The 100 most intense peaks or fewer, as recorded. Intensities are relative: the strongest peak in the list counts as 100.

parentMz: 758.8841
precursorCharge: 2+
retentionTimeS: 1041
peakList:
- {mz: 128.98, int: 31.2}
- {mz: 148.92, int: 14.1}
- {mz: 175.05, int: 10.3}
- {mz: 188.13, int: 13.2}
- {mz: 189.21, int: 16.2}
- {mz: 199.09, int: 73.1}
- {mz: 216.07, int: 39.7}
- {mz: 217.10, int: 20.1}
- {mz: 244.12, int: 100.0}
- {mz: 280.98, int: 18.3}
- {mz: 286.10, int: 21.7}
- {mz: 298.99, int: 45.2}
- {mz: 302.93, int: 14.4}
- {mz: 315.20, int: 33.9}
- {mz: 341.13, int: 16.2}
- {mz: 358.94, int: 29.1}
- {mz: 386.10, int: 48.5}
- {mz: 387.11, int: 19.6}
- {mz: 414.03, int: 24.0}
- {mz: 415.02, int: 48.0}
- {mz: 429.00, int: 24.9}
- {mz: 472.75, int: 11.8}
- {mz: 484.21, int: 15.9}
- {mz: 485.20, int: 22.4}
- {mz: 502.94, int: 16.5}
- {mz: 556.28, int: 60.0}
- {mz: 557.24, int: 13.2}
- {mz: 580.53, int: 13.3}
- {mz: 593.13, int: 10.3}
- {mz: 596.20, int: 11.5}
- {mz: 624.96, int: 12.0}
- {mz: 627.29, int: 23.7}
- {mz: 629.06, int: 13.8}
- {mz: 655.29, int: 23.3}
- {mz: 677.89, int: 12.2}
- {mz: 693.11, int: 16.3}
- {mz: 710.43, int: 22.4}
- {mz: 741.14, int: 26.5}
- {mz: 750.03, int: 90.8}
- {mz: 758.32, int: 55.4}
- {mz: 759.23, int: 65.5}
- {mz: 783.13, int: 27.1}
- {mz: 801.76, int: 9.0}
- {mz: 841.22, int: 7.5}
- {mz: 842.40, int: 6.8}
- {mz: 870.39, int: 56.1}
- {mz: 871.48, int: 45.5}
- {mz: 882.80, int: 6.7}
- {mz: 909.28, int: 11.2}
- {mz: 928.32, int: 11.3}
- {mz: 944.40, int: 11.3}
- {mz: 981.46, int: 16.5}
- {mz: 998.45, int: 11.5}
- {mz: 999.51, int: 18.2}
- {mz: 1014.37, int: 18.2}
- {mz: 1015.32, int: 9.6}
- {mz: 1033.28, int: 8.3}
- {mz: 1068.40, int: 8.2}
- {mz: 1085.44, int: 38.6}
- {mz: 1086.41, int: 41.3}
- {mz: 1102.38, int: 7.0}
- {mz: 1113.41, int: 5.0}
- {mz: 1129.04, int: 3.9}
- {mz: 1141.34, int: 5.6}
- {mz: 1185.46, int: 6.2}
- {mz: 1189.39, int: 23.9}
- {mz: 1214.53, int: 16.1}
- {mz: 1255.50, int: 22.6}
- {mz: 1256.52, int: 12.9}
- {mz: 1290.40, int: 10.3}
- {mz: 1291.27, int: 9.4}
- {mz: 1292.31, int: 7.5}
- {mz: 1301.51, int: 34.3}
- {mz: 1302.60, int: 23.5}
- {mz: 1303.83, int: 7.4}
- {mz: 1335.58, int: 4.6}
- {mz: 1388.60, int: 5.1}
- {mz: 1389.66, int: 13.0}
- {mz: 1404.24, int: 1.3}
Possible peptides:
1. QSSESQSQVAVAAPK | confident
Theoretical neutral mass: 1515.7529 Da
Precursor error: +0.5 ppm
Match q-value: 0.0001
Neutral mass: 1515.754 Da
Order not fixed by the main ion series: P14-K15
Interpreted peaks: 128.98 [y1-18], 188.13 [a2], 199.09 [b2-17], 216.07 [b2], 244.12 [y2], 286.10 [b3-17], 302.93 [b3], 315.20 [y3], 386.10 [y4], 414.03 [b4-18], 415.02 [b4-17], 485.20 [y5], 556.28 [y6], 557.24 [y6 isotope], 629.06 [b6-18], 655.29 [y7], 750.03 [p-18(2+)], 783.13 [y8], 870.39 [y9], 944.40 [b9-17], 981.46 [y10-17], 998.45 [y10], 1014.37 [b10-18], 1068.40 [y11-17], 1085.44 [y11], 1113.41 [b11-18], 1185.46 [b12-17], 1214.53 [y12], 1255.50 [b13-18], 1301.51 [y13], 1302.60 [y13 isotope], 1388.60 [y14]

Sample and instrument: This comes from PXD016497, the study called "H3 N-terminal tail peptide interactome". The material is from Xenopus laevis. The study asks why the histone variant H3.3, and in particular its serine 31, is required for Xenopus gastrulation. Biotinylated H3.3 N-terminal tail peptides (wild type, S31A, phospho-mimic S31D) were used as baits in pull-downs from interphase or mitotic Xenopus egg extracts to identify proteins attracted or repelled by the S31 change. Recorded for this sample: material: egg extract; extract: biotinylated H3.3 N-terminal tail peptide pull-down, streptavidin beads. The proteins underwent trypsin digestion. Instrument: Orbitrap Fusion, HCD. The fragment scans are low resolution (about ±0.5 m/z).